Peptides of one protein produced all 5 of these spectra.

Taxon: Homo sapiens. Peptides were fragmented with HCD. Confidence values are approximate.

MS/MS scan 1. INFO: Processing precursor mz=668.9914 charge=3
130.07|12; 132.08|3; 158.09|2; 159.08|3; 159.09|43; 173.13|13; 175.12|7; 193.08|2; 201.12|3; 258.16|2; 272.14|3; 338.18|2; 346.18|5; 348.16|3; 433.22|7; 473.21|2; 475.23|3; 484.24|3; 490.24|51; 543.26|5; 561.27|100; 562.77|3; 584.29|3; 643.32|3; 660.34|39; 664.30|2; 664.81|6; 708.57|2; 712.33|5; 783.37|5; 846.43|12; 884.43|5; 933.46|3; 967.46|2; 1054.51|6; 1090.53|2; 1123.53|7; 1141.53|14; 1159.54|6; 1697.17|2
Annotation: 175.12 = y1 +R; 346.18 = y3 +GN; 433.22 = y4 +S; 490.24 = y5 +G; 561.27 = y6 +A; 660.34 = y7 +V; 846.43 = y8 +W; 933.46 = y9 +S; 201.12 = b2 +TV; 348.16 = b3 +M(ox); 584.29 = b5 +VH; 712.33 = b6 +Q; 783.37 = b7 +A; 884.43 = b8 +T; 1159.54 = b11 +TSS; 158.09 = y1-NH3; 272.14 = y2-NH3; 473.21 = y5-NH3; 543.26 = y6-H2O; 643.32 = y7-NH3; 967.46 = b9-H2O; 484.24 = b9-H2O++; 1054.51 = b10-H2O; 1141.53 = b11-H2O; 664.30 = b12-H2O++; 664.81 = b12-NH3++; 173.13 = a2; 159.09 = W immonium
Interpretation: TVM(ox)VHQATTSSWVAGSGNR
Probability: 0.99

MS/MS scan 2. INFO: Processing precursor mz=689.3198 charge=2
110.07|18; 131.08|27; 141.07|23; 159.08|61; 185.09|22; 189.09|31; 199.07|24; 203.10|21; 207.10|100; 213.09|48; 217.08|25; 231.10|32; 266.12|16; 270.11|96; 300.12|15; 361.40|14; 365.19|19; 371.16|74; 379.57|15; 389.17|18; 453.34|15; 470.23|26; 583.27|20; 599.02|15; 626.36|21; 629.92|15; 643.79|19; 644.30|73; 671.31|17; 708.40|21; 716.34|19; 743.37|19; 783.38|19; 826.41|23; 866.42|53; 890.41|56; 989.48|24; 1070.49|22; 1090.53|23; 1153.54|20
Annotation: 207.10 = y2 +TS; 644.30 = y6; 743.37 = y7 +V; 890.41 = y8 +M(ox); 989.48 = y9 +V; 1090.53 = y10 +T; 159.08 = b2 +AS; 389.17 = b4 +ET; 1070.49 = b10; 189.09 = y2-H2O; 826.41 = y8-CH4SO; 141.07 = b2-H2O; 270.11 = b3-H2O; 371.16 = b4-H2O; 470.23 = b5-H2O; 716.34 = b7-H2O; 1153.54 = b11-H2O; 131.08 = a2; 185.09 = TT-H2O internal; 199.07 = SE-H2O internal; 203.10 = TT internal; 213.09 = ET-H2O internal; 217.08 = SE internal; 231.10 = ET internal; 266.12 = HQ internal; 365.19 = VHQ internal; 110.07 = H immonium
Interpretation: ASETVM(ox)VHQATTS
Probability: 0.99

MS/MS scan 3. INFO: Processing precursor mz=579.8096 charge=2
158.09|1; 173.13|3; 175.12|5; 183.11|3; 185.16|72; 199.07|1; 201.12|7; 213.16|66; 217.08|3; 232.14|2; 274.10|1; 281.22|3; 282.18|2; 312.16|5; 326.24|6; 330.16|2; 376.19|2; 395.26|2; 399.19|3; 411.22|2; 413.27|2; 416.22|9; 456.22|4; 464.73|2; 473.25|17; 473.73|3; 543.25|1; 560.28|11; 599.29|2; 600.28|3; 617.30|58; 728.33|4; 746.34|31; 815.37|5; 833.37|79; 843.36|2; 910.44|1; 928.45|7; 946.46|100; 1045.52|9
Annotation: 175.12 = y1 +R; 232.14 = y2 +G; 416.22 = y4 +PS; 473.25 = y5 +G; 560.28 = y6 +S; 617.30 = y7 +G; 746.34 = y8 +E; 833.37 = y9 +S; 946.46 = y10 +L; 473.73 = y10++; 1045.52 = y11 +V; 213.16 = b2 +IV; 326.24 = b3 +L; 413.27 = b4 +S; 158.09 = y1-NH3; 399.19 = y4-NH3; 456.22 = y5-NH3; 543.25 = y6-NH3; 599.29 = y7-H2O; 600.28 = y7-NH3; 728.33 = y8-H2O; 815.37 = y9-H2O; 928.45 = y10-H2O; 464.73 = y10-H2O++; 395.26 = b4-H2O; 185.16 = a2; 173.13 = LS-CO internal; 183.11 = LS-H2O internal; 199.07 = SE-H2O internal; 201.12 = LS internal; 217.08 = SE internal; 274.10 = SEG internal
Interpretation: IVLSEGSGPSGR
Probability: 0.99

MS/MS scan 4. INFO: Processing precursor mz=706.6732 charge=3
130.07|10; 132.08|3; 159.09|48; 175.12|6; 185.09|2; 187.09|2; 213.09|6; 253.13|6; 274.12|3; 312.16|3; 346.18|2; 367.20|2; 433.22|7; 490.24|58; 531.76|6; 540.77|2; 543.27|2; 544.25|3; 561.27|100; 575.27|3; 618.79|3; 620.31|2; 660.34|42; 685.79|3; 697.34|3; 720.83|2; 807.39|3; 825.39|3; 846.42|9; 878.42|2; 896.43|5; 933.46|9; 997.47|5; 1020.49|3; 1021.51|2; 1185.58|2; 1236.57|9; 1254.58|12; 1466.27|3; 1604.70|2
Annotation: 175.12 = y1 +R; 346.18 = y3 +GN; 433.22 = y4 +S; 490.24 = y5 +G; 561.27 = y6 +A; 660.34 = y7 +V; 846.42 = y8 +W; 933.46 = y9 +S; 1020.49 = y10 +S; 697.34 = b6; 825.39 = b7 +Q; 896.43 = b8 +A; 997.47 = b9 +T; 543.27 = y6-H2O; 544.25 = y6-NH3; 213.09 = b2-H2O; 312.16 = b3-H2O; 807.39 = b7-H2O; 878.42 = b8-H2O; 540.77 = b10-H2O++; 1254.58 = b12-H2O; 720.83 = b13-H2O++; 274.12 = SW internal; 159.09 = W immonium
Interpretation: ETVMVHQATTSSWVAGSGNR
Probability: 0.99

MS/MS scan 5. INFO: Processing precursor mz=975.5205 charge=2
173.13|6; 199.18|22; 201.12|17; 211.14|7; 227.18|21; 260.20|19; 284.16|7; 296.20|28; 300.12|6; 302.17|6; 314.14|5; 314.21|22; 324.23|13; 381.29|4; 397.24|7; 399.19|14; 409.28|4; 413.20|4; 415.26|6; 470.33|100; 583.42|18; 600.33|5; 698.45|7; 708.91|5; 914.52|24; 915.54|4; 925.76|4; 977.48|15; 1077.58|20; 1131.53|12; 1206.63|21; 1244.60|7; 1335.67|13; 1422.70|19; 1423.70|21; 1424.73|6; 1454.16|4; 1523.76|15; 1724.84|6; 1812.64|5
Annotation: 260.20 = y2 +LK; 470.33 = y4 +PL; 583.42 = y5 +I; 698.45 = y6 +D; 914.52 = y8 +TD; 1077.58 = y9 +Y; 1206.63 = y10 +E; 1335.67 = y11 +E; 1422.70 = y12 +S; 1523.76 = y13 +T; 227.18 = b2 +LL; 314.21 = b3 +S; 296.20 = b3-H2O; 409.28 = b4-H2O; 199.18 = a2; 173.13 = LS-CO internal; 201.12 = LS internal; 211.14 = IP internal; 284.16 = SLT-H2O internal; 302.17 = SLT internal; 324.23 = IPL internal; 415.26 = LSLT internal; 1423.70 = y12 13C
Interpretation: LLSLTSEEYTDDIPLLK
Probability: 0.99

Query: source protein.
Sushi domain-containing protein 6 (SUSD6, Q92537).

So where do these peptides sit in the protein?
IVLSEGSGPSGR (198-209), ASETVMVHQATTS (246-258), ETVMVHQATTSSWVAGSGNR (248-267), TVMVHQATTSSWVAGSGNR (249-267), LLSLTSEEYTDDIPLLK (285-301).

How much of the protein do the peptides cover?
17% coverage, from 51 of 303 residues.